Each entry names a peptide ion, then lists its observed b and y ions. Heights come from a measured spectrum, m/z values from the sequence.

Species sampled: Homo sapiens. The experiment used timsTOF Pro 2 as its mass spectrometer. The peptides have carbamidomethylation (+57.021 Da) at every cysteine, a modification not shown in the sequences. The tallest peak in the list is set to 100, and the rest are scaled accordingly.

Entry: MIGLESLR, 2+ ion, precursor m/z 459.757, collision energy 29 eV
302.153	62	b3
375.235	18	y3
504.278	46	y4
617.362	50	y5
674.383	68	y6
787.467	100	y7

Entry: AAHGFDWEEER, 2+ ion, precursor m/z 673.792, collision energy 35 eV
280.140	48	b3
304.162	22	y2
337.162	37	b4
433.204	33	y3
484.230	21	b5
562.247	43	y4
599.257	26	b6
748.326	100	y5
785.337	36	b7
863.353	42	y6
914.379	36	b8
1010.421	44	y7
1043.422	31	b9
1067.443	99	y8
1204.502	21	y9

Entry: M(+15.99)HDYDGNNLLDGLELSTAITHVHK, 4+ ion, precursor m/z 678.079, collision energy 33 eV
284.172	32	y2
400.129	33	b3
425.145	56	b7(2+)
482.167	100	b8(2+)
520.299	15	y4
538.709	61	b9(2+)
553.819	71	y10(2+)
563.192	29	b4
621.347	36	y5
678.219	52	b5
703.394	9	y13(2+)
734.431	33	y6
735.240	94	b6
760.907	77	y14(2+)
805.468	38	y7
817.449	33	y15(2+)
849.283	32	b7
873.991	34	y16(2+)
906.516	22	y8
952.920	37	b17(2+)
963.326	87	b8
993.548	30	y9
1076.410	69	b9
1106.632	61	y10

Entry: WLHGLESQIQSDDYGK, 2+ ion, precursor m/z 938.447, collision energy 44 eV
300.171	13	b2
367.198	100	y3
437.230	82	b3
482.225	31	y4
494.251	30	b4
597.251	16	y5
607.335	42	b5
684.284	43	y6
736.378	50	b6
812.342	53	y7
823.410	34	b7
925.426	44	y8
951.468	25	b8
1053.485	24	y9
1064.552	18	b9
1140.517	11	y10
1192.611	3	b10
1269.559	12	y11
1279.643	8	b11
1382.643	14	y12
1439.665	3	y13
1576.724	6	y14
1672.760	12	b14

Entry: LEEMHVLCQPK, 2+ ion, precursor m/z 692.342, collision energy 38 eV
243.134	56	b2
244.166	24	y2
372.177	100	b3
503.217	58	b4
532.255	75	y4
640.276	44	b5
645.339	92	y5
739.344	55	b6
744.407	56	y6
881.466	53	y7
1012.459	35	b8
1012.507	50	y8
1140.518	66	b9
1141.549	48	y9

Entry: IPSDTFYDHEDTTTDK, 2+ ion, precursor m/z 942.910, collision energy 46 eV
464.235	90	y4
565.283	44	y5
809.352	36	y7
824.383	35	b7
939.409	52	b8
946.411	100	y8
1061.438	37	y9

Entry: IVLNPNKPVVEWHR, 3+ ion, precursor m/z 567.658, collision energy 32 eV
312.178	74	y2
461.748	42	y7(2+)
498.257	24	y3
525.796	35	y8(2+)
582.817	31	y9(2+)
627.300	60	y4
631.344	100	y10(2+)
651.382	27	b6
688.365	89	y11(2+)
726.368	52	y5
744.907	38	y12(2+)
794.441	38	y13(2+)
825.437	19	y6
922.489	67	y7
975.599	42	b9
1050.584	89	y8
1164.627	51	y9
1261.680	20	y10

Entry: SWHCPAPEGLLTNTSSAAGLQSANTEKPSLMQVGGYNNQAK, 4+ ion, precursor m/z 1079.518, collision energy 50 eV
274.119	75	b2
411.178	43	b3
568.253	61	b10(2+)
574.294	62	y5
624.795	100	b11(2+)
753.872	57	y14(2+)
794.379	35	y7
851.401	66	y8
950.469	48	y9
1022.415	35	b9
1135.499	43	b10
1169.050	52	b23(2+)
1218.103	89	y23(2+)
1253.621	15	y24(2+)
1332.656	51	y26(2+)
1497.207	36	b29(2+)

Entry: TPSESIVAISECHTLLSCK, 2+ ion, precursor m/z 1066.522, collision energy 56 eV
286.140	87	b3
307.143	44	y2
394.175	65	y3
415.182	100	b4
502.214	35	b5
507.260	69	y4
615.298	66	b6
620.344	23	y5
714.367	39	b7
785.404	35	b8
858.450	34	y7
898.488	5	b9
1018.481	33	y8
1147.523	19	y9
1234.555	30	y10
1347.640	33	y11
1418.677	7	y12
1517.745	9	y13

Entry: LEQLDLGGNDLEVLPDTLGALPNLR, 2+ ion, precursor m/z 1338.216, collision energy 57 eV
371.193	31	b3
499.299	74	y4
599.304	98	b5
612.383	5	y5
712.388	36	b6
740.441	93	y7
853.525	68	y8
940.473	71	b9
954.573	29	y9
1055.500	70	b10
1069.600	27	y10
1166.653	100	y11
1279.737	44	y12
1297.627	49	b12
1396.695	28	b13
1509.780	55	b14

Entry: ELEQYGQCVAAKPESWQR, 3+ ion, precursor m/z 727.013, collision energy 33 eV
372.177	35	b3
401.696	65	y6(2+)
500.235	46	b4
536.780	72	y9(2+)
576.289	21	y4
586.315	40	y10(2+)
663.298	15	b5
666.330	44	y11(2+)
730.359	33	y12(2+)
758.870	64	y13(2+)
802.375	29	b14(2+)
802.384	100	y6
840.402	49	y14(2+)
845.891	3	b15(2+)
904.431	31	y15(2+)
930.479	27	y7
968.952	35	y16(2+)
1001.516	25	y8
1025.494	29	y17(2+)
1072.553	40	y9
1331.652	28	y11
1377.647	25	b12

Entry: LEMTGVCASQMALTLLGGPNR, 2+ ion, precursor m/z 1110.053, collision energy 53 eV
500.258	100	y5
613.342	45	y6
791.343	73	b7
940.557	50	y9
1011.595	37	y10
1142.635	50	y11
1270.694	18	y12
1588.793	10	y15

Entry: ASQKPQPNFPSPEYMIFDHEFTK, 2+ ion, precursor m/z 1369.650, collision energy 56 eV
415.230	34	b4
640.341	54	b6
661.330	32	y5
776.357	100	y6
851.437	43	b8

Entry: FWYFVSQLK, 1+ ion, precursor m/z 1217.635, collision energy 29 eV
260.197	87	y2
475.287	82	y4
644.287	98	b4
721.424	85	y6
743.355	100	b5